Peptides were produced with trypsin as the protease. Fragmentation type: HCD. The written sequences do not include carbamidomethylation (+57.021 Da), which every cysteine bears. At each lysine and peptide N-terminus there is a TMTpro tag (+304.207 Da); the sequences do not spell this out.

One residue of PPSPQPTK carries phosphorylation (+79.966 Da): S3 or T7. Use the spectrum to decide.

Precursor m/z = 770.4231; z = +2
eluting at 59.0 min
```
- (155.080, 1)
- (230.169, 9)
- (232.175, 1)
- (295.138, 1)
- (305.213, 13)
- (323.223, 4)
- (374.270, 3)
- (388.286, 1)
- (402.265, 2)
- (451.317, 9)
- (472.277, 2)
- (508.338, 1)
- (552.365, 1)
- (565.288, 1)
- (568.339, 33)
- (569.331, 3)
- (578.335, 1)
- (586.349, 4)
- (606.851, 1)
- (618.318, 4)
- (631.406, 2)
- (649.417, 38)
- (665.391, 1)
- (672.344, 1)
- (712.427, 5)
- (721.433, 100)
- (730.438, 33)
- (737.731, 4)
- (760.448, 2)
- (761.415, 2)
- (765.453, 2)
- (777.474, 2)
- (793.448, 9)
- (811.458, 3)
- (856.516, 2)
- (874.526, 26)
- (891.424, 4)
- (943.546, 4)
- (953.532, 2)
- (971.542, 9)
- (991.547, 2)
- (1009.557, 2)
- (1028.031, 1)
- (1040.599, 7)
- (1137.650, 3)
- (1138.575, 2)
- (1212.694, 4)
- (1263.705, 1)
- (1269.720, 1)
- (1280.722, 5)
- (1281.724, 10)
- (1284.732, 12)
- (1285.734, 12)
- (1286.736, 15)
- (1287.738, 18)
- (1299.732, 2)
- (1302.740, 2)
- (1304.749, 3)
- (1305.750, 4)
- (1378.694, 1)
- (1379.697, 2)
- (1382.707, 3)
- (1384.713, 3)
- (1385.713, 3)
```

y3+ at 649.417, y5+ at 874.526 and b5+ at 891.424 will fit S3 but will not fit T7. The modified site is S3, giving PPS(ph)PQPTK.

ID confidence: confident
Labelled peaks:
mz,ion
721.43,prec-H3PO4++
649.42,y3+
568.34,b3-H3PO4+
874.53,y5+
305.21,cleaved tag
793.45,b5-H3PO4+
451.32,y1+
1040.60,y7-H3PO4+
891.42,b5+
943.55,y6-H3PO4+
374.27,a1+
760.45,y4-NH3+
472.28,y6-H3PO4++
761.42,prec-H2O++
856.52,y5-H2O+
631.41,y3-H2O+
777.47,y4+
1138.58,y7+
991.55,b7-H3PO4+
402.27,b1+
552.37,y2+
665.39,b4-H3PO4+